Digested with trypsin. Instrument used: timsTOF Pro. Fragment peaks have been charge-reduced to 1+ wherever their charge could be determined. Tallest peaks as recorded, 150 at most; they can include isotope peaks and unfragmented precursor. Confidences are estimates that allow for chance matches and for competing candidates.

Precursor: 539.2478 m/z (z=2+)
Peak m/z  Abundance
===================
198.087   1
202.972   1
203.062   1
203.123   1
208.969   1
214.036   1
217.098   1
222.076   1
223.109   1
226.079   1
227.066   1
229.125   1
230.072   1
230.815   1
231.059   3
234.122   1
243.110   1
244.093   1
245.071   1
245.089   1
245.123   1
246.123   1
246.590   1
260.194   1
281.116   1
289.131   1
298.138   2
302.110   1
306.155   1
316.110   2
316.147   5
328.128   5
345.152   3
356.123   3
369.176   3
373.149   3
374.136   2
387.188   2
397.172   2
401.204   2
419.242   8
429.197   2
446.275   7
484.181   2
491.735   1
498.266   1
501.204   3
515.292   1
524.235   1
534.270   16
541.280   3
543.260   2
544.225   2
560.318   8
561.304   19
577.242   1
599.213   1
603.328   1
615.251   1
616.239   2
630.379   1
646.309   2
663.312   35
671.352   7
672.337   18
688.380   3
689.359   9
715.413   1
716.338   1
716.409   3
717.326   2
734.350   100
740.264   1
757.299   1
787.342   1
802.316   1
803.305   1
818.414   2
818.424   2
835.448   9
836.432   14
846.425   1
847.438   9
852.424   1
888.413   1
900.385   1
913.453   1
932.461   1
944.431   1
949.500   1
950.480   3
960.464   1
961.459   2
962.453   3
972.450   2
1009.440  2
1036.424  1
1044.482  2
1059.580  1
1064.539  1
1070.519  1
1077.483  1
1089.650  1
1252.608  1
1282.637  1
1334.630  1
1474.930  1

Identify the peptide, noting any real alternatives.
DN[+0.9840]LAEDIMR (prob. 99%)

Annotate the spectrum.
203.06 is a2+, 214.04 is b2-NH3+, 231.06 is b2+, 289.13 is y2-NH3+, 306.16 is y2+, 316.15 is a3+, 397.17 is b4-H2O+, 419.24 is y3+, 429.20 is internal N[+0.9840]LAE, 534.27 is y4+, 544.23 is b5+, 663.31 is y5+, 716.34 is y6-H2O+, 717.33 is y6-NH3+, 734.35 is y6+, 847.44 is y7+, 962.45 is y8+, 1077.48 is p+

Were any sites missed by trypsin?
No, none.

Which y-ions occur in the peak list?
y2, y3, y4, y5, y6, y7 and y8.